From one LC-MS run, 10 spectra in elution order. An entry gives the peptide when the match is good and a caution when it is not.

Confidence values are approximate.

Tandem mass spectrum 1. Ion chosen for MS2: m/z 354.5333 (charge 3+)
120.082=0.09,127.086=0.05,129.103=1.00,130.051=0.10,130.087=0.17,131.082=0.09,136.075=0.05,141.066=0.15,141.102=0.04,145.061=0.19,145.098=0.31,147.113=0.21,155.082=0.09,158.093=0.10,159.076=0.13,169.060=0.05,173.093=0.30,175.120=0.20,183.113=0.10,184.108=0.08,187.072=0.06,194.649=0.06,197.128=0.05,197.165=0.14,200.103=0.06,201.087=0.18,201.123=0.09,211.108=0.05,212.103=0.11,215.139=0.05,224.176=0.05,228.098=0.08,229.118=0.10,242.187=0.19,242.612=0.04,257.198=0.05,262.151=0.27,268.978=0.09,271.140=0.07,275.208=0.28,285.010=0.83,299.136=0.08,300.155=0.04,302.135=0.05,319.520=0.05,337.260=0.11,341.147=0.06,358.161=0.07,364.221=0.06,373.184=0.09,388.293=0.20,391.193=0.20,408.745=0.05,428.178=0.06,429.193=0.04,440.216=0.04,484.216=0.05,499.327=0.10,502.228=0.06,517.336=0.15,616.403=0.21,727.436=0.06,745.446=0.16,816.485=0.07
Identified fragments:
y1	147.113
y2	275.208
y3	388.293
y3++	194.649
y4	517.336
y5	616.403
y6	745.446
y7	816.485
y7++	408.745
b2	145.061
y1-H2O	129.103
y1-NH3	130.087
y2-H2O	257.198
y4-H2O	499.327
y6-H2O	727.436
y6-H2O++	364.221
b3-H2O	228.098
b4-H2O	299.136
b5-H2O	428.178
AEV internal	300.155
TAE internal	302.135
EVE internal	358.161
Top candidate: SGTAEVELKK
Estimated probability: 99%
Also possible: n/a
Modified residues: none | Monoisotopic mass: 1060.5764 Da | Explained intensity: 40% | Neutral mass: 1060.578 Da

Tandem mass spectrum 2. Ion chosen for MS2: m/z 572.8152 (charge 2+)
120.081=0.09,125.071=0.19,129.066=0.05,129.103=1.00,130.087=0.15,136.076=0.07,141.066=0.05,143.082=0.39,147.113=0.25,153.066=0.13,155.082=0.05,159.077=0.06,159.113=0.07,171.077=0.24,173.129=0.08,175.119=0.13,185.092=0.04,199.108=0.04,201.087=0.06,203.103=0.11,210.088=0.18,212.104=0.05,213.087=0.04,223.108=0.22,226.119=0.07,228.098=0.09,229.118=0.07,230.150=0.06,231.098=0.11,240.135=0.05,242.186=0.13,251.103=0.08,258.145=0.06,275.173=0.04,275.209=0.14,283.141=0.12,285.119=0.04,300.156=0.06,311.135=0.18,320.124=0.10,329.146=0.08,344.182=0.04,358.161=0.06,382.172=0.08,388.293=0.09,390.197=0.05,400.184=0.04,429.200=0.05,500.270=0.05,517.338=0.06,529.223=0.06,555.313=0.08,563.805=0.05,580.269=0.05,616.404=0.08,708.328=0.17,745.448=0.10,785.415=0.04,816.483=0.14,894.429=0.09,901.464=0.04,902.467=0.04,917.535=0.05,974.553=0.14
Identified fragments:
y1	147.113
y2	275.209
y3	388.293
y4	517.338
y5	616.404
y6	745.448
y7	816.483
y8	917.535
y9	974.553
b2	171.077
b3	228.098
b4	329.146
b5	400.184
b6	529.223
y1-H2O	129.103
y1-NH3	130.087
b2-H2O	153.066
b3-H2O	210.088
b4-H2O	311.135
b5-H2O	382.172
a2	143.082
p-H2O++	563.805
AEV internal	300.156
EVE internal	358.161
AEVE internal	429.200
Top candidate: (+26.02)-GSGTAEVELKK
Estimated probability: 90%
Also possible: n/a
Modified residues: an acetaldehyde adduct on the N-terminus | Monoisotopic mass: 1143.6136 Da | Explained intensity: 57% | Neutral mass: 1143.616 Da

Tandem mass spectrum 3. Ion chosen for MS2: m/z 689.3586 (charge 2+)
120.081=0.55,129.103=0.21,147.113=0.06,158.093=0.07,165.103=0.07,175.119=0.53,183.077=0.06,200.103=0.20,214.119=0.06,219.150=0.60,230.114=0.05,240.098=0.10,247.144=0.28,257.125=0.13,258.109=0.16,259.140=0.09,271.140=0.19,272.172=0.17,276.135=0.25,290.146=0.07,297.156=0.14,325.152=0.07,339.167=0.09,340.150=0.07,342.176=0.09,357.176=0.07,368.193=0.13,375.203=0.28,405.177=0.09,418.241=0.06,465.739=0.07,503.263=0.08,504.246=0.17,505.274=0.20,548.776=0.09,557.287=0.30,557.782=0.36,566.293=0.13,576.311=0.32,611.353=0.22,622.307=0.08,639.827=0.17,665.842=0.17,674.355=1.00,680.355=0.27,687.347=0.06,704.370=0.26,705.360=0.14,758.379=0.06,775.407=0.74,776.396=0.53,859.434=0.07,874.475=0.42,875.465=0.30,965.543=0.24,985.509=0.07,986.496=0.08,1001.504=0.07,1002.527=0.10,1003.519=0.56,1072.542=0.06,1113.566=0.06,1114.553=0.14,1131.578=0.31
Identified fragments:
y1	175.119
y2	290.146
y3	418.241
y4	505.274
y5	576.311
y6	704.370
y7	775.407
y8	874.475
y9	1003.519
y10	1131.578
y10++	566.293
y11++	639.827
b2	247.144
b3	375.203
b4	504.246
b6	674.355
y1-NH3	158.093
y6-NH3	687.347
y7-NH3	758.379
y9-H2O	985.509
y9-NH3	986.496
y10-H2O	1113.566
y10-NH3	1114.553
y10-H2O++	557.287
y10-NH3++	557.782
a2	219.150
p-H2O++	680.355
AQ internal	200.103
QQ(+0.98)-CO internal	230.114
QQ(+0.98) internal	258.109
AQA internal	271.140
FQ internal	276.135
QQ(+0.98)V internal	357.176
FQQ(+0.98) internal	405.177
imm. F	120.081
Top candidate: VFQQ(+0.98)VAQASKDR
Estimated probability: 98%
Also possible: n/a
Modified residues: deamidation on Q4 | Monoisotopic mass: 1376.7048 Da | Explained intensity: 71% | Neutral mass: 1376.703 Da

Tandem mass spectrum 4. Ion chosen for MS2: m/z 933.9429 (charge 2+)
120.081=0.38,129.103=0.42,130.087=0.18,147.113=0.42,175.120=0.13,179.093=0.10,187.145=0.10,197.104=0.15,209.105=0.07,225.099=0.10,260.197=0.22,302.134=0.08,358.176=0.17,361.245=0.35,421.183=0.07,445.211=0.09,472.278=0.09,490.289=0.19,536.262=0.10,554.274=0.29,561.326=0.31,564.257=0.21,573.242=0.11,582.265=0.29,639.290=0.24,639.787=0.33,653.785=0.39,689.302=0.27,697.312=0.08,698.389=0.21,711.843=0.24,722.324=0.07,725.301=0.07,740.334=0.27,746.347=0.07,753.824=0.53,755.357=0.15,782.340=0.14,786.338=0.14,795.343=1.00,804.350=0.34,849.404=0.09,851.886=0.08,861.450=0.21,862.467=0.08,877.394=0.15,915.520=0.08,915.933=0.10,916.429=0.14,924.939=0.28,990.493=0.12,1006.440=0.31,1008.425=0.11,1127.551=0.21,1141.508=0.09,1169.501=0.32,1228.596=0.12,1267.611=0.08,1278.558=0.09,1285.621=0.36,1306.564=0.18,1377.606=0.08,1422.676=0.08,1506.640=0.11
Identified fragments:
y1	147.113
y2	260.197
y3	361.245
y4	490.289
y5	561.326
y6	698.389
y7	861.450
y8	990.493
y9	1127.551
y10	1228.596
y11	1285.621
y12	1422.676
y12++	711.843
y13++	755.357
b3	358.176
b4	445.211
b5	582.265
b6	639.290
b7	740.334
b8	877.394
b9	1006.440
b10	1169.501
b11	1306.564
b11++	653.785
b12	1377.606
b12++	689.302
b13	1506.640
b13++	753.824
b14++	804.350
y1-H2O	129.103
y1-NH3	130.087
y4-H2O	472.278
y11-H2O	1267.611
y13-H2O++	746.347
b5-H2O	564.257
b7-H2O	722.324
b14-H2O++	795.343
b15-H2O++	851.886
a5	554.274
a8	849.404
a10	1141.508
p-H2O++	924.939
SH-CO internal	197.104
HA internal	209.105
SH internal	225.099
AET internal	302.134
imm. F	120.081
Top candidate: LN(-17.03)FSHGTHEYHAETIK
Estimated probability: 70%
Also possible: n/a
Neutral mass: 1865.871 Da

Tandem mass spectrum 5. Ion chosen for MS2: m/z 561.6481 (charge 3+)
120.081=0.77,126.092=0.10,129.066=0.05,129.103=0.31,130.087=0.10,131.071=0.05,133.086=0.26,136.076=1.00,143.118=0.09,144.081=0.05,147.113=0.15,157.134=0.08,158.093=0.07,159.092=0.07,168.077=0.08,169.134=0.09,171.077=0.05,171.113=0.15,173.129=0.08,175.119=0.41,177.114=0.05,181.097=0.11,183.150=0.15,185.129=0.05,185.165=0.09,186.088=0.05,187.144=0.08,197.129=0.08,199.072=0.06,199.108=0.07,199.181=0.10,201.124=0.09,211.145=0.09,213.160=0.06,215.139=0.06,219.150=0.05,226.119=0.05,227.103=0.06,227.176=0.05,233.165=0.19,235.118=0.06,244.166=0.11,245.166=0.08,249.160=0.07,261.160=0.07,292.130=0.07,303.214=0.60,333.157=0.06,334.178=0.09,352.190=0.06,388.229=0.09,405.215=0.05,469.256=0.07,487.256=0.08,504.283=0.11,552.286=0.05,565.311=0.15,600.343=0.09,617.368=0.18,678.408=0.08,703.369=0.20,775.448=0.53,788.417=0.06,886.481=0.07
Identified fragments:
y1	175.119
y2	303.214
y4	565.311
y6	775.448
y6++	388.229
b1	171.113
b2	334.178
b3	405.215
b4	504.283
b5	617.368
y1-NH3	158.093
y7-NH3	886.481
b4-NH3	487.256
b5-NH3	600.343
a1	143.118
PL-CO internal	183.150
VL-CO internal	185.165
PL internal	211.145
VL internal	213.160
QP internal	226.119
LF-CO internal	233.165
LF internal	261.160
YQ internal	292.130
imm. F	120.081
imm. Y	136.076
Top candidate: (+42.01)-KYAVLYQPLFDKR
Estimated probability: 85%
Also possible: n/a
Modified residues: acetylation on the N-terminus | Monoisotopic mass: 1681.9192 Da | Explained intensity: 61% | Neutral mass: 1681.922 Da

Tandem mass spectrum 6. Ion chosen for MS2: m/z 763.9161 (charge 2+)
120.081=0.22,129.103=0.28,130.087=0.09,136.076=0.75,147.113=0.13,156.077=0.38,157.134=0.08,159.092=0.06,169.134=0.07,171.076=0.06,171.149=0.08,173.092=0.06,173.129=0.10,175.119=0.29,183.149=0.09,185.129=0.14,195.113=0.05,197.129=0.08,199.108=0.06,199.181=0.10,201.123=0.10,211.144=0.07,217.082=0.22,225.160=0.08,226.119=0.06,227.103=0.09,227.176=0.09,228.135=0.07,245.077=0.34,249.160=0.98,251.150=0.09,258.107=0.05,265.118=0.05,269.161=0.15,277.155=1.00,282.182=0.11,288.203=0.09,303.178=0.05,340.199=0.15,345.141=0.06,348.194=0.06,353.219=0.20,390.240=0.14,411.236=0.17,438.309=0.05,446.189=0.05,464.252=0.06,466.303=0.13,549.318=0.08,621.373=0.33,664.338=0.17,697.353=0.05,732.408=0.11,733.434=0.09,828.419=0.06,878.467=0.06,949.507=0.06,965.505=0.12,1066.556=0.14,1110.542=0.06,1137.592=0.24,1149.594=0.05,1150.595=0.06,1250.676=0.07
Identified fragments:
y1	156.077
y2	269.161
y3	340.199
y4	411.236
y6	621.373
y8	878.467
y9	965.505
y10	1066.556
y11	1137.592
y12	1250.676
b2	277.155
b3	390.240
y2-H2O	251.150
y7-NH3	732.408
a2	249.160
IA-CO internal	157.134
AT internal	173.092
PI-CO internal	183.149
IA internal	185.129
LI-CO internal	199.181
PI internal	211.144
SE internal	217.082
QP internal	226.119
LI internal	227.176
EQ internal	258.107
PIA internal	282.182
SEQ internal	345.141
PIAA internal	353.219
TSEQ internal	446.189
PIAAL internal	466.303
imm. Y	136.076
Top candidate: YLIATSEQPIAALH
Estimated probability: 99%
Also possible: n/a
Modified residues: none | Monoisotopic mass: 1525.8140 Da | Explained intensity: 66% | Neutral mass: 1525.818 Da

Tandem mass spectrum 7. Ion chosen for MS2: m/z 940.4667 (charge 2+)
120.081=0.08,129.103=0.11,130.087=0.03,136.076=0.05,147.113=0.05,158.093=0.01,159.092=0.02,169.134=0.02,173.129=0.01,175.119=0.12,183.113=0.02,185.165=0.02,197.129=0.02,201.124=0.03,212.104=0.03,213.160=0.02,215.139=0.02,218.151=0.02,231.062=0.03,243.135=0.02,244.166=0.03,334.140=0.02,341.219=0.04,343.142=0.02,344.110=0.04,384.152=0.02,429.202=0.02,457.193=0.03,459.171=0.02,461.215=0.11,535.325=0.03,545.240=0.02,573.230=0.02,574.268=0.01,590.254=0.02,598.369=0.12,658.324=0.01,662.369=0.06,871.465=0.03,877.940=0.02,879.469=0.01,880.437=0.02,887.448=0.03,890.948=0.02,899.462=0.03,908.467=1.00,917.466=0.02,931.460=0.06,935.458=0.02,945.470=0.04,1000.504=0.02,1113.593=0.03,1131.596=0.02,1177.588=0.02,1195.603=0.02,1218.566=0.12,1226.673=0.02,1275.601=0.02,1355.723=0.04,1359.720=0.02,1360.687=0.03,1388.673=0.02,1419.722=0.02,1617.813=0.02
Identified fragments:
y1	175.119
y6	662.369
y9	935.458
y11	1177.588
y13	1419.722
b3	461.215
b4	590.254
b7	945.470
b10	1218.566
b11	1275.601
b12	1388.673
y1-NH3	158.093
y6-CH4SO	598.369
y9-CH4SO	871.465
y9-H2O	917.466
y10-CH4SO	1000.504
y11-CH4SO	1113.593
y12-CH4SO	1226.673
y13-CH4SO	1355.723
y15-CH4SO	1617.813
b4-NH3	573.230
p-CH4SO++	908.467
p-H2O++	931.460
imm. F	120.081
Top candidate: (+42.01)-RFDEILEASDGIM(+15.99)VAR
Estimated probability: 75%
Also possible: n/a
Neutral mass: 1878.919 Da

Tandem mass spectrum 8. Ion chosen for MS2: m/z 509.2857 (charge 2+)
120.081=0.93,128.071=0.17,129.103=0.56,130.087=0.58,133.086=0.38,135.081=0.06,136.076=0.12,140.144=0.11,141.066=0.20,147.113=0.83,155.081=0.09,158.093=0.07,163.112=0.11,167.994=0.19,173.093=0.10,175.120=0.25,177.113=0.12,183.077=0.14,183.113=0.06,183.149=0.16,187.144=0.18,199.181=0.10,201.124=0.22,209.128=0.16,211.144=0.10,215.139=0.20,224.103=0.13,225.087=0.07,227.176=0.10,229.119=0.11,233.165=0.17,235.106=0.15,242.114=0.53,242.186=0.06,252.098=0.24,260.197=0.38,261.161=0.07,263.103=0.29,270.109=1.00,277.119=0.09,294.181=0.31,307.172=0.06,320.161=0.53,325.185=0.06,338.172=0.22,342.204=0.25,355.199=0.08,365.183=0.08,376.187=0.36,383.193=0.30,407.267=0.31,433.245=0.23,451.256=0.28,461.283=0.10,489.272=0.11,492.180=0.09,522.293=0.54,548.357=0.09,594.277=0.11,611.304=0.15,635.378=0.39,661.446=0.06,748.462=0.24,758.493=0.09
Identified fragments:
y1	147.113
y2	260.197
y3	407.267
y4	522.293
y5	635.378
y6	748.462
b2	270.109
b3	383.193
b5	611.304
y1-H2O	129.103
y1-NH3	130.087
y2-H2O	242.186
b2-H2O	252.098
b3-H2O	365.183
b5-NH3	594.277
a1	128.071
a2	242.114
a3	355.199
LL-CO internal	199.181
LD-CO internal	201.124
LL internal	227.176
LD internal	229.119
FI-CO internal	233.165
DF-CO internal	235.106
FI internal	261.161
DF internal	263.103
LLD internal	342.204
LDF internal	376.187
LLDF internal	489.272
imm. F	120.081
Top candidate: (+26.02)-ENLLDFIK
Estimated probability: 85%
Also possible: n/a
Modified residues: an acetaldehyde adduct on the N-terminus | Monoisotopic mass: 1016.5542 Da | Explained intensity: 64% | Neutral mass: 1016.557 Da

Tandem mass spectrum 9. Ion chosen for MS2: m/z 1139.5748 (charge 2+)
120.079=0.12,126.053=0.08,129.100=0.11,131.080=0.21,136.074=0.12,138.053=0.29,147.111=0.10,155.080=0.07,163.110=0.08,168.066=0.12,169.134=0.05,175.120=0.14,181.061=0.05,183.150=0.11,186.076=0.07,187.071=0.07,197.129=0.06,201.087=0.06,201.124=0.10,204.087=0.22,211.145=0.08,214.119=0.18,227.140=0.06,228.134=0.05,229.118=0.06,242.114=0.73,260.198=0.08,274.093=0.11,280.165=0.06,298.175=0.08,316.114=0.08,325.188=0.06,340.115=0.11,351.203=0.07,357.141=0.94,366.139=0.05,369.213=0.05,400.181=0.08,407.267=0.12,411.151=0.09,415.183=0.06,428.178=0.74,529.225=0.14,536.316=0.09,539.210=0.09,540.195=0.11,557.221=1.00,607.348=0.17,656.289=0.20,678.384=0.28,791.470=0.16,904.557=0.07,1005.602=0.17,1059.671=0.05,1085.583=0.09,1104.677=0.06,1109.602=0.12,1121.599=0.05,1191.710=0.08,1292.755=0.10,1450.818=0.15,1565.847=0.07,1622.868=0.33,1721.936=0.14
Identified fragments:
y1	147.111
y2	260.198
y3	407.267
y5	607.348
y6	678.384
y7	791.470
y8	904.557
y9	1005.602
y10	1104.677
y11	1191.710
y12	1292.755
y14	1450.818
y15	1565.847
y16	1622.868
y17	1721.936
b2	242.114
b3	357.141
b4	428.178
b5	557.221
b6	656.289
b3-NH3	340.115
b4-NH3	411.151
b5-H2O	539.210
b5-NH3	540.195
a2	214.119
a4	400.181
a5	529.225
DA internal	187.071
AE internal	201.087
VT internal	201.124
EV internal	229.118
DAE internal	316.114
DAEV internal	415.183
imm. F	120.079
Top candidate: (+26.02)-SQDAEVGDGTTSVTLLAAEFLK
Estimated probability: 80%
Also possible: n/a
Neutral mass: 2277.135 Da

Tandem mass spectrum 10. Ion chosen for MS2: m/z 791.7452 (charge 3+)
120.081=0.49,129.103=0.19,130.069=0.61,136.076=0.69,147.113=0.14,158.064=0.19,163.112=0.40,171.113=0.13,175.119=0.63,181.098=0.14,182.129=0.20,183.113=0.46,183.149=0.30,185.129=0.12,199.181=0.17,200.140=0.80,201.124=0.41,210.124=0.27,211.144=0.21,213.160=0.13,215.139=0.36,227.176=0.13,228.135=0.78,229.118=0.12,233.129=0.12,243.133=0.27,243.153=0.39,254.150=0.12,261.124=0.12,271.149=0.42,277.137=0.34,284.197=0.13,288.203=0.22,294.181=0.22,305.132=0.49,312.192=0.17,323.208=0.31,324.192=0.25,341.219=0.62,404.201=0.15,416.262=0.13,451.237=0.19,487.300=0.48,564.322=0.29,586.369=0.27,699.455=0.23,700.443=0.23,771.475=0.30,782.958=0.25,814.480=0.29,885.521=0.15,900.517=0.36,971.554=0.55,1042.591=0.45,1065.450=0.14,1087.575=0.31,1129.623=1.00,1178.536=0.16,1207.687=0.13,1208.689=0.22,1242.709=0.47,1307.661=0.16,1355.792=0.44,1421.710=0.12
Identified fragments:
y1	175.119
y2	288.203
y3	416.262
y4	487.300
y5	586.369
y6	699.455
y7	814.480
y8	885.521
y10	1087.575
y12	1307.661
b1	158.064
b2	271.149
b4-H2O	451.237
b5-H2O	564.322
a1	130.069
a2	243.153
LVA internal	284.197
LPT-H2O internal	294.181
LPT internal	312.192
imm. Y	136.076
Top candidate: (+26.02)-MLPTIIADNAGYDSADLVAQLR
Estimated probability: 90%
Also possible: n/a
Modified residues: an acetaldehyde adduct on the N-terminus | Monoisotopic mass: 2372.2046 Da | Explained intensity: 31% | Neutral mass: 2372.214 Da

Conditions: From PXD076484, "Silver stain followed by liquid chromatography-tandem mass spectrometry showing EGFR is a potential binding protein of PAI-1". The sample originates from Homo sapiens. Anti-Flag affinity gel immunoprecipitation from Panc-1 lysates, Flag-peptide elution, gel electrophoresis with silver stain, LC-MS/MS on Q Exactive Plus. Sample conditions: strain: Panc-1; material: pancreatic ductal adenocarcinoma cells; treatment: pull-down with bait Flag-PAI-1; extract: anti-Flag immunoprecipitate. Protease: trypsin. Mass spectrometer: Q Exactive Plus. Fragmentation method: HCD.